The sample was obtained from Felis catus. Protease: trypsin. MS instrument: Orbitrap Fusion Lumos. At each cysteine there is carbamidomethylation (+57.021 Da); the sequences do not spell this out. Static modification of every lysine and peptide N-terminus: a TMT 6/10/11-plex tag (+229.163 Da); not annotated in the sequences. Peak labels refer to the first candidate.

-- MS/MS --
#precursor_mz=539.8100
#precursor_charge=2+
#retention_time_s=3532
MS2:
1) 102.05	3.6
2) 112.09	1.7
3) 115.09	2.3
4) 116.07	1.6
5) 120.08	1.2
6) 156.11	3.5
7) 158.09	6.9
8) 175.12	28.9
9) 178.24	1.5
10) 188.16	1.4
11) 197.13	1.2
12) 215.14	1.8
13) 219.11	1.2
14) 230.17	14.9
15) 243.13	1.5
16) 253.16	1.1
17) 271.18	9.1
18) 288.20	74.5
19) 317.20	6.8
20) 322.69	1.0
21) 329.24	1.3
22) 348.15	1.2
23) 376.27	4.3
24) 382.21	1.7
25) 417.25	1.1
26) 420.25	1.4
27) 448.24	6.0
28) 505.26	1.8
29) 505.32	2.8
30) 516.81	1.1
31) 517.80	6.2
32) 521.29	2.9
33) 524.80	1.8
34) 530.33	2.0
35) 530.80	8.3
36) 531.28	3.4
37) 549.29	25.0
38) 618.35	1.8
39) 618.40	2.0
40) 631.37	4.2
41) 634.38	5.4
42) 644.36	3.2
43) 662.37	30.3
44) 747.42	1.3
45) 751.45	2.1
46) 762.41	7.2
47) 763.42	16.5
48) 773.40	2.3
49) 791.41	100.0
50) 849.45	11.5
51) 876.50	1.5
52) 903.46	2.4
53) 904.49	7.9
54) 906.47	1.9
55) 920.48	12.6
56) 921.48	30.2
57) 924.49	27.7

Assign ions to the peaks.
m/z 102.05: Imm-E
m/z 112.09: Imm-R-NH3
m/z 158.09: y1-NH3
m/z 175.12: y1
m/z 197.13: int(TL-H2O)
m/z 215.14: int(TL)
m/z 230.17: intact tag
m/z 243.13: int(LE)
m/z 271.18: y2-NH3
m/z 288.20: y2
m/z 317.20: b1
m/z 417.25: y3
m/z 420.25: a2
m/z 448.24: b2
m/z 521.29: a3
m/z 530.33: y4
m/z 530.80: p-H2O 2+
m/z 531.28: b3-H2O
m/z 549.29: b3
m/z 631.37: y5
m/z 634.38: a4
m/z 644.36: b4-H2O
m/z 662.37: b4
m/z 762.41: y6
m/z 763.42: a5
m/z 773.40: b5-H2O
m/z 791.41: b5
m/z 876.50: a6
m/z 904.49: b6

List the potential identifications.
SMTLEIR
Assignment confidence: 0.99